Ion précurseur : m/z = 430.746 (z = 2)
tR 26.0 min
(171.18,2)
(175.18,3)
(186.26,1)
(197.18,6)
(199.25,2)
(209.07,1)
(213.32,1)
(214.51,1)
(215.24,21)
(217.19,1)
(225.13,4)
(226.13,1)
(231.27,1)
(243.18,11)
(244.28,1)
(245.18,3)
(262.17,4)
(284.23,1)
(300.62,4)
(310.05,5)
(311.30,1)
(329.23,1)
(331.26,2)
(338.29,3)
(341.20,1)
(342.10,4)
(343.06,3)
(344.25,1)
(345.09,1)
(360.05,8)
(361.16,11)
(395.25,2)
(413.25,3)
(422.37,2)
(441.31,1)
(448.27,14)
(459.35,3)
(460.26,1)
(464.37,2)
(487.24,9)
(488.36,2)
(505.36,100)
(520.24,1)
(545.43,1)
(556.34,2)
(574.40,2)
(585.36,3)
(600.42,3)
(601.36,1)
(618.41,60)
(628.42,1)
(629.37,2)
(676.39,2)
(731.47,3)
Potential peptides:
1. ELIGSVSR (99%)
Intensity explained: 76%
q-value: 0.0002
Identified fragments: 175.18 (y1 +R); 262.17 (y2 +S); 361.16 (y3 +V); 448.27 (y4 +S); 505.36 (y5 +G); 618.41 (y6 +I); 731.47 (y7 +L); 243.18 (b2 +EL); 413.25 (b4 +IG); 245.18 (y2-NH3); 487.24 (y5-H2O); 600.42 (y6-H2O); 225.13 (b2-H2O); 338.29 (b3-H2O); 215.24 (a2)

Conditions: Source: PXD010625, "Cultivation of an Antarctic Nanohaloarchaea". Recorded for this sample: run type: fraction series; organism: Candidatus Nanohaloarchaeum antarcticus with Halorubrum lacusprofundi (enrichment co-culture); material: cells (whole cell protein extract); extract: SDS-PAGE gel slice, in-gel trypsin digest; fraction: gel slice 95-175 kDa. Protease: trypsin. The experiment used Orbitrap Fusion Lumos as its mass spectrometer. The fragment scans are low resolution (about ±0.5 m/z).